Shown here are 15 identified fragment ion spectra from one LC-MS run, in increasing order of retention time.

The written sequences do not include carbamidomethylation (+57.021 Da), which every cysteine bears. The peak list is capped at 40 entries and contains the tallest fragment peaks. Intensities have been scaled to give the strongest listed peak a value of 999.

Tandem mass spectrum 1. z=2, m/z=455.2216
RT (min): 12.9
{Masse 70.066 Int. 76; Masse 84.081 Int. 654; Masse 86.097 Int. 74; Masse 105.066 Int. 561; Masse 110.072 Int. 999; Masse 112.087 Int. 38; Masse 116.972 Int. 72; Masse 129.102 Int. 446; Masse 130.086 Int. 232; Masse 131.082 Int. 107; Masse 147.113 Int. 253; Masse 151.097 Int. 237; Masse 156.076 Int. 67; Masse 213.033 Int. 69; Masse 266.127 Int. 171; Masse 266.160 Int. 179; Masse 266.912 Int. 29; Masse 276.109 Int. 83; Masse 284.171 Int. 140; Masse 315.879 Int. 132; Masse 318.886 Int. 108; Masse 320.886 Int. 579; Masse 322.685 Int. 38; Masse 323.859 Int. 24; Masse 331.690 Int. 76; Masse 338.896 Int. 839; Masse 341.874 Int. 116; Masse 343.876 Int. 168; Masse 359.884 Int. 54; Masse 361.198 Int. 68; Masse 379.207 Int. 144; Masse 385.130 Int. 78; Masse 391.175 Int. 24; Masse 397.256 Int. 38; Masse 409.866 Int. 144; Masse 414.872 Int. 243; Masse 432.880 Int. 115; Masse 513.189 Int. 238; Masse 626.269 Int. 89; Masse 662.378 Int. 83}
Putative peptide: SCHQIHK [firm]
Precursor mass error: -0.0 ppm; Backbone bonds with an ion: 5 of 6
Peaks accounted for: 110.072 [imm(H)], 84.081 [imm(K-17)], 129.102 [y1-18], 147.113 [y1], 513.189 [b4], 130.086 [y1-17], 266.160 [y2-18], 379.207 [int. HQI], 284.171 [y2], 626.269 [b5], 662.378 [y5], 385.130 [b3], 331.690 [y5^2], 86.097 [imm(L/I)], 397.256 [y3]

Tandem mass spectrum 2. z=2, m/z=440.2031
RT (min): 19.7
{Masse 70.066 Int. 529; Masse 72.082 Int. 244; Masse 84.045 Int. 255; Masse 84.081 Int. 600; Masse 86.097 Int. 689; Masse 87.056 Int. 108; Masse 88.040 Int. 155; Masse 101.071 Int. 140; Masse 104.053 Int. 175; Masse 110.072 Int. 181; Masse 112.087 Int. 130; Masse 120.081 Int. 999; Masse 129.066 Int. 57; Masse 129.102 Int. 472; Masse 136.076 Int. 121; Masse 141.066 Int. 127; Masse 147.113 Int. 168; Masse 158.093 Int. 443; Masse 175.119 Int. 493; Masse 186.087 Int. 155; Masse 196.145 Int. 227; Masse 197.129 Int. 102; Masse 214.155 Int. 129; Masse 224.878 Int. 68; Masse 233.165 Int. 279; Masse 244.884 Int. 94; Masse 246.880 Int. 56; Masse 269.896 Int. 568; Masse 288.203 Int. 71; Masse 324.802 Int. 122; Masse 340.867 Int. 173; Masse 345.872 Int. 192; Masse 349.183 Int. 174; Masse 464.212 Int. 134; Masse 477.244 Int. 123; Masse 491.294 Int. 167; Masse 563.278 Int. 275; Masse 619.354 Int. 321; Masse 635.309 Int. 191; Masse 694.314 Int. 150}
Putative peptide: NAMVDSSR [firm]
Precursor mass error: +0.0 ppm; Backbone bonds with an ion: 5 of 7
Peaks accounted for: 175.119 [y1], 158.093 [a2], 563.278 [y5], 72.082 [imm(V)], 104.053 [imm(M)], 349.183 [y3], 186.087 [b2], 88.040 [imm(D)], 694.314 [y6], 464.212 [y4], 112.087 [imm(R-17)], 87.056 [a1]

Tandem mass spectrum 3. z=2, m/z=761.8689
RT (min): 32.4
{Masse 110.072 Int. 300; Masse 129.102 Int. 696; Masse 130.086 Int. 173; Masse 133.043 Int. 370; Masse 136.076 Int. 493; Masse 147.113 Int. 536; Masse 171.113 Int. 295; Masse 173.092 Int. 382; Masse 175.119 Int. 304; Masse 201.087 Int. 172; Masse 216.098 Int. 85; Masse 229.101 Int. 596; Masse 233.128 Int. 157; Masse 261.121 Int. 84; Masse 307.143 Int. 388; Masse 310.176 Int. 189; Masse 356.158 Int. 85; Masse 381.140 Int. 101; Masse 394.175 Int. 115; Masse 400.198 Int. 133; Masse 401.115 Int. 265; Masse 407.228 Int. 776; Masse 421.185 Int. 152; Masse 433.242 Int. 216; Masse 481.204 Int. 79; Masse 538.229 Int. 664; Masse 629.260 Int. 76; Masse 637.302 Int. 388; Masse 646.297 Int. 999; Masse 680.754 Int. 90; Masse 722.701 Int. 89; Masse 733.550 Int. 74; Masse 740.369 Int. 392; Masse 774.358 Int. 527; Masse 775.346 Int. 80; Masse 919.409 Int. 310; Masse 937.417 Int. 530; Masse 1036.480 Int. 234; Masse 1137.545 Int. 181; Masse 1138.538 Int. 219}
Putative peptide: LGSQTVYHVGSSCK [firm]
Precursor mass error: -0.9 ppm; Backbone bonds with an ion: 11 of 13
Peaks accounted for: 129.102 [y1-18], 538.229 [y5], 147.113 [y1], 937.417 [y8], 774.358 [y7], 136.076 [imm(Y)], 637.302 [y6], 307.143 [y2], 133.043 [imm(C(cam))], 919.409 [y8-18], 110.072 [imm(H)], 171.113 [b2], 1036.480 [y9], 1137.545 [y10], 130.086 [y1-17], 400.198 [int. VYH], 394.175 [y3], 216.098 [int. SQ], 481.204 [y4]

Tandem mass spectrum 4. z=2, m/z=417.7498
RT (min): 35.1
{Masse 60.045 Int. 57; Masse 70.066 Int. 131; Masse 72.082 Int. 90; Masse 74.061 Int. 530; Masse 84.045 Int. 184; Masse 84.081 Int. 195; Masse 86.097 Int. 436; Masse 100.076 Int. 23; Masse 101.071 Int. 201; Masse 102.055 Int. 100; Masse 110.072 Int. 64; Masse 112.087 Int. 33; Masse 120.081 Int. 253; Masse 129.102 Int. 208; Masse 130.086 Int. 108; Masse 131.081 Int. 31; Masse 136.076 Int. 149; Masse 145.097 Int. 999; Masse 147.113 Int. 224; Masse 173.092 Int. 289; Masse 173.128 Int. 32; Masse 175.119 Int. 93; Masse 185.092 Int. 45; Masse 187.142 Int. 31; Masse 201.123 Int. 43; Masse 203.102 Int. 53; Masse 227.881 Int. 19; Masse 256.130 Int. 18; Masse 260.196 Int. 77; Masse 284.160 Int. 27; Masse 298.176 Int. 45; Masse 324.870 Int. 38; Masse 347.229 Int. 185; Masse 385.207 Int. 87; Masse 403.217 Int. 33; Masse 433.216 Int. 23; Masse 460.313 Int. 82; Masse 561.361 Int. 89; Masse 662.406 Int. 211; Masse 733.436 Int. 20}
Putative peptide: TATTLSLK [firm]
Precursor mass error: -0.9 ppm; Backbone bonds with an ion: 7 of 7
Peaks accounted for: 145.097 [a2], 74.061 [a1], 86.097 [imm(L/I)], 173.092 [b2], 147.113 [y1], 662.406 [y6], 129.102 [y1-18], 84.081 [imm(K-17)], 347.229 [y3], 130.086 [y1-17], 561.361 [y5], 460.313 [y4], 260.196 [y2], 60.045 [imm(S)], 203.102 [int. TT], 185.092 [int. TT-18], 201.123 [int. LS], 403.217 [int. TTLS], 173.128 [int. LS-28], 733.436 [y7], 256.130 [b3-18]

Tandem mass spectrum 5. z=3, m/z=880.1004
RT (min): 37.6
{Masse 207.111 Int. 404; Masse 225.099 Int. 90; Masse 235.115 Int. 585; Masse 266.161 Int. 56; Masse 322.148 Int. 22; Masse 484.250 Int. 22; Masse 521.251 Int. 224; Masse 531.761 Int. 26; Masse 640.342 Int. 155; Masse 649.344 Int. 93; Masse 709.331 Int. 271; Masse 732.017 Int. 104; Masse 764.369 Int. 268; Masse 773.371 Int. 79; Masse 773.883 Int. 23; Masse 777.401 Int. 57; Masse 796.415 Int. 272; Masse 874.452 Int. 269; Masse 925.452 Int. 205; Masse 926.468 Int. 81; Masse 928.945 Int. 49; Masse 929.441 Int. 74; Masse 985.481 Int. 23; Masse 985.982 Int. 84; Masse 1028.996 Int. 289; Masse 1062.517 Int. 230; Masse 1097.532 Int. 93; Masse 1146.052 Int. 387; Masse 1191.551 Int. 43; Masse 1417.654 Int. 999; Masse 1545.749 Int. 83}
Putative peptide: AYIPHSLSSHKPEEHEFKGAMSR [firm]
Precursor mass error: +1.4 ppm; Backbone bonds with an ion: 13 of 22
Peaks accounted for: 1417.654 [y12], 207.111 [a2], 1146.052 [y20^2], 1028.996 [y18^2], 796.415 [y7], 709.331 [y12^2], 764.369 [y13-18^2], 1062.517 [y9], 521.251 [y5], 925.452 [y8], 1097.532 [y19^2], 649.344 [y6], 225.099 [int. HS], 1545.749 [y13], 773.371 [y13^2], 929.441 [y16^2 iso1], 266.161 [int. HK], 928.945 [y16^2], 1191.551 [y10], 531.761 [y9^2], 985.481 [y17^2], 322.148 [int. PHS]

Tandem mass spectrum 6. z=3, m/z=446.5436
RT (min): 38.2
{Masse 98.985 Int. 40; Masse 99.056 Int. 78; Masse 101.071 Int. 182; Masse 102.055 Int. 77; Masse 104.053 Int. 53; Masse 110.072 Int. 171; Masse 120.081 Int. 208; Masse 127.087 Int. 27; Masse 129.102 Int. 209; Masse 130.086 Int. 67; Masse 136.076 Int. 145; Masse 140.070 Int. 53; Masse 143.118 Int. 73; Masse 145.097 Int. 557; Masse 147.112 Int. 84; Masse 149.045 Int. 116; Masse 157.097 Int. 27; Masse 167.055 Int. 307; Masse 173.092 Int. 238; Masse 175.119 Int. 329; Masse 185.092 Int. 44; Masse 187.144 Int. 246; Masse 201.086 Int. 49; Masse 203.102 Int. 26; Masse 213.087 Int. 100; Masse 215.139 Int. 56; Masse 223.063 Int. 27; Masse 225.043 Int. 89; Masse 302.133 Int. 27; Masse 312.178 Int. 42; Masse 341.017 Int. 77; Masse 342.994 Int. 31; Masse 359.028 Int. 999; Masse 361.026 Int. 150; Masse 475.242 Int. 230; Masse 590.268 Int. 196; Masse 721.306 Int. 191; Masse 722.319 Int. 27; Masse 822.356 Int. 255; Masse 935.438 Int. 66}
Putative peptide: TAETLTMDYHR [firm]
Precursor mass error: +0.6 ppm; Backbone bonds with an ion: 9 of 10
Peaks accounted for: 145.097 [a2], 175.119 [y1], 822.356 [y6], 187.144 [int. TL-28], 173.092 [b2], 475.242 [y3], 590.268 [y4], 721.306 [y5], 110.072 [imm(H)], 136.076 [imm(Y)], 102.055 [imm(E)], 935.438 [y7], 215.139 [int. TL], 104.053 [imm(M)], 201.086 [int. AE], 312.178 [y2], 302.133 [b3]

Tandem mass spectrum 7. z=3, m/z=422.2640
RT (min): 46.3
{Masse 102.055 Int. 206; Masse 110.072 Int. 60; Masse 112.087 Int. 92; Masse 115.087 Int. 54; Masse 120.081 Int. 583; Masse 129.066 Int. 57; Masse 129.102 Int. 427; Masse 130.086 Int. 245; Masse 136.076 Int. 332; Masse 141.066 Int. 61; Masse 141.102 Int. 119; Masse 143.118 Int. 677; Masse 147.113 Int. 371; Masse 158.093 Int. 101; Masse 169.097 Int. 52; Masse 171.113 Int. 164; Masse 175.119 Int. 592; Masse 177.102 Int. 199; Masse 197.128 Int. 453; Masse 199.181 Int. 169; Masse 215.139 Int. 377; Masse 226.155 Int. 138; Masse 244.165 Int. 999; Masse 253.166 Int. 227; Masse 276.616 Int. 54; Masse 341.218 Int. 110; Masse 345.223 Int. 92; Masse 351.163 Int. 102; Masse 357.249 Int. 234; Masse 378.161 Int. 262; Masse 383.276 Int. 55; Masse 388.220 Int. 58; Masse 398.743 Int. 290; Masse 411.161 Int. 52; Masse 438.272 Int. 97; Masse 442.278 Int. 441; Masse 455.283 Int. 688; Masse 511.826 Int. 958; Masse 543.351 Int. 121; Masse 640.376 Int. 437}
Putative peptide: ELLIRPTPAVR [firm]
Precursor mass error: +3.1 ppm; Backbone bonds with an ion: 7 of 10
Peaks accounted for: 511.826 [y9^2], 455.283 [y8^2], 175.119 [y1], 442.278 [y4], 640.376 [y6], 215.139 [a2], 398.743 [y7^2], 102.055 [a1], 158.093 [y1-17], 112.087 [imm(R-17)], 345.223 [y3], 383.276 [int. LIR]

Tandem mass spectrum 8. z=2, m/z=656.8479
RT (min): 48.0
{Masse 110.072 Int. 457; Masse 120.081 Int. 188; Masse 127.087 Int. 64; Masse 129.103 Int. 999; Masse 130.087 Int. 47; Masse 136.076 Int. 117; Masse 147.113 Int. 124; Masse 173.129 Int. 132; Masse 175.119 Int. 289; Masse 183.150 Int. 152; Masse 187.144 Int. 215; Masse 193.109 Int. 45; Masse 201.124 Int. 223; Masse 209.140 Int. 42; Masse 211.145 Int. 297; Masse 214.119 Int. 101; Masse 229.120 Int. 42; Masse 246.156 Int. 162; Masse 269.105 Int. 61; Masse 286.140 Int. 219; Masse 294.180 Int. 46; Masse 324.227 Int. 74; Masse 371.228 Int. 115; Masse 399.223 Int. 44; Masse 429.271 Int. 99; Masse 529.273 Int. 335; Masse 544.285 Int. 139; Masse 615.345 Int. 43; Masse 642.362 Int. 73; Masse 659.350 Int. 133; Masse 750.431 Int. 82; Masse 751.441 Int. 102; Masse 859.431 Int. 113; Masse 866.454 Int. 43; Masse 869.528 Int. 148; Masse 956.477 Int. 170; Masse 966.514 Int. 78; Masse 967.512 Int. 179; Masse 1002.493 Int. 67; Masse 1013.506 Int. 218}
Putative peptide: ISVGPSDLSNPAR [firm]
Precursor mass error: +2.3 ppm; Backbone bonds with an ion: 7 of 12
Peaks accounted for: 175.119 [y1], 201.124 [b2], 1013.506 [y10], 956.477 [y9], 246.156 [y2], 544.285 [y5], 173.129 [a2], 859.431 [y8]

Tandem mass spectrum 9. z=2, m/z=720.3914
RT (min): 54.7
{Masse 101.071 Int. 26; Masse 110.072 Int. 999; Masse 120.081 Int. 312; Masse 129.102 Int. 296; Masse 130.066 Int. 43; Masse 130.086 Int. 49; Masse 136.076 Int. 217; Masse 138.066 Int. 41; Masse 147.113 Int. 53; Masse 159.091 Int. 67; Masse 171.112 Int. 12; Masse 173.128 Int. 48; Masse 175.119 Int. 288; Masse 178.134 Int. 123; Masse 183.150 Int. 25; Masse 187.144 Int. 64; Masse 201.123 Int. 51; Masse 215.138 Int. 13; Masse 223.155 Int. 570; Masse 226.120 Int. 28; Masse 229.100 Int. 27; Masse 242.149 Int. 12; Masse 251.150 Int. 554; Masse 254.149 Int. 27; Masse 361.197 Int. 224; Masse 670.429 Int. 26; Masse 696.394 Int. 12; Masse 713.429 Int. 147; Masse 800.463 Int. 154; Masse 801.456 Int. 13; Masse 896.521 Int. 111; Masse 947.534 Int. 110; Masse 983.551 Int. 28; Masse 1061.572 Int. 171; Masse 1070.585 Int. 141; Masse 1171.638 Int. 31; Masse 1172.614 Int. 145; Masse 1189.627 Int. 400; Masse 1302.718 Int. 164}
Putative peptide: HLQNFSPQSLIR [firm]
Precursor mass error: +0.1 ppm; Backbone bonds with an ion: 7 of 11
Peaks accounted for: 110.072 [imm(H)], 223.155 [a2], 251.150 [b2], 1189.627 [y10], 120.081 [imm(F)], 175.119 [y1], 361.197 [b3-18], 1061.572 [y9], 1302.718 [y11], 800.463 [y7], 713.429 [y6], 1172.614 [y10-17], 947.534 [y8], 201.123 [int. SL], 173.128 [int. SL-28], 226.120 [int. PQ], 101.071 [imm(Q)], 242.149 [int. LQ]

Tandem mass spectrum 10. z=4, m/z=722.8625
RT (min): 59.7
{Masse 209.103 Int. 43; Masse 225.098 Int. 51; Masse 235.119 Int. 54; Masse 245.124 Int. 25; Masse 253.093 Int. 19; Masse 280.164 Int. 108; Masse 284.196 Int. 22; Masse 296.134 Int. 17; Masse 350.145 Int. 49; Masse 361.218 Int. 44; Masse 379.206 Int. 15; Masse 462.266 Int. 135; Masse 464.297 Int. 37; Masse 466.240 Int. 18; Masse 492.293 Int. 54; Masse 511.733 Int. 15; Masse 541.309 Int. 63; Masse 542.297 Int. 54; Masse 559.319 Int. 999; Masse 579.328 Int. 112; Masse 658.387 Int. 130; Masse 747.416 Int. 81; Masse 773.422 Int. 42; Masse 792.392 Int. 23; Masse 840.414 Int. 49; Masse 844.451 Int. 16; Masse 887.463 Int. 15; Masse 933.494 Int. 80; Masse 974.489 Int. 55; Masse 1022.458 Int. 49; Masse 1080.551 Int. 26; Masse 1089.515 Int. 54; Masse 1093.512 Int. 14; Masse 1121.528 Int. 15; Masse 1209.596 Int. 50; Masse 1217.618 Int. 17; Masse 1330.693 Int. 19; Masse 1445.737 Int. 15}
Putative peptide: IGIAHSPAWFEPHDLKDSNDVPTVSR [firm]
Precursor mass error: -1.5 ppm; Backbone bonds with an ion: 18 of 25
Peaks accounted for: 559.319 [y5], 462.266 [y4], 658.387 [y6], 579.328 [b6], 280.164 [y5^2], 747.416 [b8], 933.494 [b9], 541.309 [y5-18], 974.489 [y9], 492.293 [b5], 542.297 [y5-17], 1089.515 [y10], 235.119 [int. PH], 225.098 [int. HS], 1209.596 [b11], 350.145 [int. PHD], 840.414 [y15^2], 361.218 [y3], 209.103 [int. AH], 773.422 [y7], 464.297 [a5], 1080.551 [b10], 245.124 [y2-17], 284.196 [b3], 1330.693 [y12], 253.093 [int. HD], 1217.618 [y11], 296.134 [int. AHS], 1445.737 [y13], 887.463 [y8], 379.206 [int. GIAH]

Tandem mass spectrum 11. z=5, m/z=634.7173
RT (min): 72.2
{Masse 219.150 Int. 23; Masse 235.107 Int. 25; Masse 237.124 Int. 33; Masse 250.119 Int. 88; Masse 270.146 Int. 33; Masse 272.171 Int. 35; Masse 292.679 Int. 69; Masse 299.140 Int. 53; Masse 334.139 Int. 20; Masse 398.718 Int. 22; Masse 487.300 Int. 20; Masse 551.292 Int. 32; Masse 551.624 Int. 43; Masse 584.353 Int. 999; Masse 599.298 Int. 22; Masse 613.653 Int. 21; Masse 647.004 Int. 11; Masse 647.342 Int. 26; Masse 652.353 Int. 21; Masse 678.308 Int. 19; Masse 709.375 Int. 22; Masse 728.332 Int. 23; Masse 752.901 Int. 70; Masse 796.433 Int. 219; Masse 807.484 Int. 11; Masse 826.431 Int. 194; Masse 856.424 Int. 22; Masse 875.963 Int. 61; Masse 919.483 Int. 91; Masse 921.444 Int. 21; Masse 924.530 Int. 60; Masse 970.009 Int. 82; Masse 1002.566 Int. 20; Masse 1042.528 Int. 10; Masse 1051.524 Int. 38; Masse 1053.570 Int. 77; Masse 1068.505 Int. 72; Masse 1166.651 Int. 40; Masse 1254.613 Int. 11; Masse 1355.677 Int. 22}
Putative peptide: ASTDFVGLNYYTSVFSNHLEKPDPSKPR [firm]
Precursor mass error: -0.5 ppm; Backbone bonds with an ion: 16 of 27
Peaks accounted for: 584.353 [y5], 796.433 [y7], 826.431 [y14^2], 919.483 [y16^2], 970.009 [y17^2], 1053.570 [y9], 1068.505 [b10], 752.901 [y13^2], 292.679 [y5^2], 875.963 [y15^2], 924.530 [y8], 551.624 [y14^3 iso1], 1166.651 [y10], 1051.524 [y18^2], 272.171 [y2], 551.292 [y14^3], 235.107 [int. FS], 709.375 [y12^2], 398.718 [y7^2], 652.353 [y11^2], 487.300 [y4], 678.308 [b7], 647.004 [y17^3], 1042.528 [y18-18^2]

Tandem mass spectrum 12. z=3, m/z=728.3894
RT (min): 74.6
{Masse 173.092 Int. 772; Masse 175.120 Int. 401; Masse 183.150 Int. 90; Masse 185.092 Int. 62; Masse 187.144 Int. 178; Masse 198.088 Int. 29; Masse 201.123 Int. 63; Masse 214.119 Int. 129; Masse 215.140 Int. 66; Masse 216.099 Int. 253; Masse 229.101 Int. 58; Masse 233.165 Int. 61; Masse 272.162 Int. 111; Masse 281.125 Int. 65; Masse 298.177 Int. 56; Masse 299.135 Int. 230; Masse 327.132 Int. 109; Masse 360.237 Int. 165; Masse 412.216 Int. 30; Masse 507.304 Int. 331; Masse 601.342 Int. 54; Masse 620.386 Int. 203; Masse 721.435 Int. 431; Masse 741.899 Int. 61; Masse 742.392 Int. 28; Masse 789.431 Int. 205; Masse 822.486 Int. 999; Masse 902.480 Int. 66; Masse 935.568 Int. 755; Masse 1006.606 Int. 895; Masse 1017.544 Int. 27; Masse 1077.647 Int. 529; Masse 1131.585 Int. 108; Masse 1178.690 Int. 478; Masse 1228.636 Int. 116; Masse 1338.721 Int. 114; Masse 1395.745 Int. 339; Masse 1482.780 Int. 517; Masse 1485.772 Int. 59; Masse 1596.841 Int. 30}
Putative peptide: TAVNTTLSGCTAALTTLFGKR [firm]
Precursor mass error: +2.2 ppm; Backbone bonds with an ion: 15 of 20
Peaks accounted for: 822.486 [y7], 1006.606 [y9], 173.092 [b2], 935.568 [y8], 1077.647 [y10], 1482.780 [y14], 1178.690 [y11], 721.435 [y6], 175.120 [y1], 1395.745 [y13], 507.304 [y4], 216.099 [int. NT], 789.431 [y15-18^2], 620.386 [y5], 187.144 [int. TL-28], 360.237 [y3], 214.119 [int. VN], 1338.721 [y12], 272.162 [b3], 215.140 [int. TL], 201.123 [int. LS], 741.899 [y14^2], 198.088 [int. NT-18]

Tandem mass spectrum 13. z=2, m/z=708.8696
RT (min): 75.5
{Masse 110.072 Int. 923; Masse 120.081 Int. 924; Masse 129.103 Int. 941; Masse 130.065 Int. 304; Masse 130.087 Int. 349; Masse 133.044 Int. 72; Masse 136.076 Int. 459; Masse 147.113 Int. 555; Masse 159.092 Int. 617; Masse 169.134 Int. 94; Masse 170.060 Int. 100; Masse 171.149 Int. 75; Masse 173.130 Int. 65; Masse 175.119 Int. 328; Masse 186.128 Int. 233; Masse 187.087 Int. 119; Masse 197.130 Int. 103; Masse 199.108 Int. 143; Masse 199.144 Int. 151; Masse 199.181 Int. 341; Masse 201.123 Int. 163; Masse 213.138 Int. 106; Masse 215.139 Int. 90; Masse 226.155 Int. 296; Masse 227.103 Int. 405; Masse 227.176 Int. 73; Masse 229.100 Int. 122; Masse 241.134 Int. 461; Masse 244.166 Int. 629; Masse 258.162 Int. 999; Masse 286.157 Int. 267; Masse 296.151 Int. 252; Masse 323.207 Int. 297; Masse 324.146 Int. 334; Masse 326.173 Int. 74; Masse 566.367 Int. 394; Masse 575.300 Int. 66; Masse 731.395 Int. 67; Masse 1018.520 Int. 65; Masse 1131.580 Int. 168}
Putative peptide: WVLSAEGVEDALK [good]
Precursor mass error: -3.5 ppm; Backbone bonds with an ion: 5 of 12
Peaks accounted for: 258.162 [a2], 129.103 [y1-18], 159.092 [imm(W)], 147.113 [y1], 130.087 [y1-17], 286.157 [b2], 1131.580 [y11], 731.395 [y7], 575.300 [y5], 1018.520 [y10]

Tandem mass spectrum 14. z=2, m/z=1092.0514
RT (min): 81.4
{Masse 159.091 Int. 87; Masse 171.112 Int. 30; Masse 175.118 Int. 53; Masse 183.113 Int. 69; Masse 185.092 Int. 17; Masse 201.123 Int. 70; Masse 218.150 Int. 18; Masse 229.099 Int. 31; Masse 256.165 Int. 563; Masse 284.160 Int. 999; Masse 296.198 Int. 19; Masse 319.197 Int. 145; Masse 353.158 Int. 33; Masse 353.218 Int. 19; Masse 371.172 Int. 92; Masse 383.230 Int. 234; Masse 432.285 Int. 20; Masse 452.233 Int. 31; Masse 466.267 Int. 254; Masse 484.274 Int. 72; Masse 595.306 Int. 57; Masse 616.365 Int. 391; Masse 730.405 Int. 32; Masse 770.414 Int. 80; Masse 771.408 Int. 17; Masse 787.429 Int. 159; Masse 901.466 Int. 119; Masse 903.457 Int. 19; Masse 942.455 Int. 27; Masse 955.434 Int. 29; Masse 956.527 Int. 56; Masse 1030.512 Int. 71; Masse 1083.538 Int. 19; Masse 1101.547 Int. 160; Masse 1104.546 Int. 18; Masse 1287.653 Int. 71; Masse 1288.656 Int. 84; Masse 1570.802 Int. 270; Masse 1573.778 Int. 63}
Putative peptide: [+42.0106]-AGIVTEPWSVAENGNPSITAK [firm]
Precursor mass error: -1.1 ppm; Backbone bonds with an ion: 14 of 20
Peaks accounted for: 284.160 [b3], 256.165 [a3], 616.365 [y6], 1570.802 [y15], 466.267 [b5-18], 383.230 [b4], 1101.547 [y11], 787.429 [y8], 319.197 [y3], 901.466 [y9], 371.172 [int. PWS], 159.091 [imm(W)], 1288.656 [y13 iso1], 770.414 [y8-17], 484.274 [b5], 1287.653 [y13], 1030.512 [y10], 201.123 [y2-17], 595.306 [b6-18], 353.158 [int. PWS-18], 730.405 [y7], 171.112 [int. GI], 432.285 [y4], 1083.538 [precursor-17^2], 218.150 [y2], 185.092 [int. PS]

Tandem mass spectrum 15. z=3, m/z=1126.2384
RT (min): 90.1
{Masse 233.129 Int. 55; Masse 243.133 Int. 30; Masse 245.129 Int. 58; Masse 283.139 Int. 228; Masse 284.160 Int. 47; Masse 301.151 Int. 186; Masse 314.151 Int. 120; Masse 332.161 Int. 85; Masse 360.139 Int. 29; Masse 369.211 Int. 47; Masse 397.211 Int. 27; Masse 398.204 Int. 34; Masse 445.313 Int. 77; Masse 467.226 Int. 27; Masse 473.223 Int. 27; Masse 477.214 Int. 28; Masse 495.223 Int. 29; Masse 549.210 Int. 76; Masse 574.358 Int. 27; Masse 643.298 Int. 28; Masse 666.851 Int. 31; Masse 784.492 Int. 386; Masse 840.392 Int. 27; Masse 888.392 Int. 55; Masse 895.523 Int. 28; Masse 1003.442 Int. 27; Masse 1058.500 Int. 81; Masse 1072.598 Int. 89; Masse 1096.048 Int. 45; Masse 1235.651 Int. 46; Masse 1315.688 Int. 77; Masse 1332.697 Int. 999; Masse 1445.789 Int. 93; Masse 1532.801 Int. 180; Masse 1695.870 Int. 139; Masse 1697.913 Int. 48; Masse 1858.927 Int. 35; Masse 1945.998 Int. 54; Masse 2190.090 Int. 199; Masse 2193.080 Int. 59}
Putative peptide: VNSLTSIETELPFSYYSLPYCQPLEGIKK [good]
Precursor mass error: -0.4 ppm; Backbone bonds with an ion: 13 of 28
Peaks accounted for: 1332.697 [y11], 784.492 [y7], 283.139 [b3-18], 2190.090 [y18], 301.151 [b3], 1532.801 [y13], 1695.870 [y14], 314.151 [int. PFS-18], 1445.789 [y12], 1072.598 [y9], 332.161 [int. PFS], 445.313 [y4], 1315.688 [y11-17], 549.210 [int. PYCQ], 245.129 [int. PF], 1945.998 [y16], 1235.651 [y10], 1858.927 [y15], 666.851 [y11^2], 243.133 [int. IE], 495.223 [int. PFSY], 360.139 [int. ETE], 895.523 [y8-17], 397.211 [b4-17], 574.358 [y5], 473.223 [int. IETE]

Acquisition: Sample source (organism): Arabidopsis thaliana. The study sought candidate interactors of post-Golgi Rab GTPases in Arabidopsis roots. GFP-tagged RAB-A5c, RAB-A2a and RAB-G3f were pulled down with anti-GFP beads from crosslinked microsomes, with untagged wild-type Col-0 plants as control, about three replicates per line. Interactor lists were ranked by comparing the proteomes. The sample: strain: Col-0; material: roots; treatment: naphthyl acetic acid; dose: 5 µM; time: 3 days after treatment (17 days growth); medium: 0.3x Murashige and Skoog, 1% sucrose, liquid; extract: anti-GFP co-immunoprecipitation of crosslinked microsomes. Enzyme: trypsin. Acquisition instrument: Q Exactive.